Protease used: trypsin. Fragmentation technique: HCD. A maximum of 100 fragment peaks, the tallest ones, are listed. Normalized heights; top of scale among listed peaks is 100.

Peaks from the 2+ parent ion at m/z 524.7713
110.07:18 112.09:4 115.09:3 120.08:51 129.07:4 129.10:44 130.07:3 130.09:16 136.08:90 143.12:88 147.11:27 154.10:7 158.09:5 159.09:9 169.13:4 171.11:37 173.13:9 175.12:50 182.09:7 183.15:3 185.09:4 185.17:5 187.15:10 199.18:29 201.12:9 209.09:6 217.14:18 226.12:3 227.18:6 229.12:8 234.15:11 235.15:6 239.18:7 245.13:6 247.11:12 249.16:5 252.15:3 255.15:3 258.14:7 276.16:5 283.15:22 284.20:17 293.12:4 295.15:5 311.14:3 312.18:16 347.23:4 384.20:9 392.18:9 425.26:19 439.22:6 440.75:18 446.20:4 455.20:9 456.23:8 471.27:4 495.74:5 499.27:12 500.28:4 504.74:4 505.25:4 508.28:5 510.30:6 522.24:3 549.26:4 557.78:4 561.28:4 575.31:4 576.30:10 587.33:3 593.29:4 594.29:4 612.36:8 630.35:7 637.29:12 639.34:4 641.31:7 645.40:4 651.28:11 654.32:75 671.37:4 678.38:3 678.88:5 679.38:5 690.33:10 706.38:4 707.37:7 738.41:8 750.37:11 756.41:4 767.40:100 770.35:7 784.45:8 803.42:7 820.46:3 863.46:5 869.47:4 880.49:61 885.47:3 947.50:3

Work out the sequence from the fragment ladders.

Precursor at m/z 524.7713 and 2+, hence neutral mass 1047.528 Da.

With water plus a proton (19.018) as the starting point, the y ladder from the C-terminus reads:
y1 147.11: +128.09 = K
y2 234.15: +87.04 = S
y3 347.23: +113.08 = L/I
y4 510.30: +163.07 = Y
y5 639.34: +129.04 = E
y6 738.41: +99.07 = V
y7 885.47: +147.06 = F
Step from the last y ion to MH+: 163.07 = Y

The assignment is YFVEYISK, and calculation gives its mass as 1047.528 Da. Telling L from I takes more than these masses.

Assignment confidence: 99%
Peak labels: 147.11 y_1, 234.15 y_2, 347.23 y_3, 510.30 y_4, 639.34 y_5, 738.41 y_6, 885.47 y_7, 311.14 b_2, 129.10 y_1-H2O, 130.09 y_1-NH3, 283.15 a_2, 120.08 immonium F, 136.08 immonium Y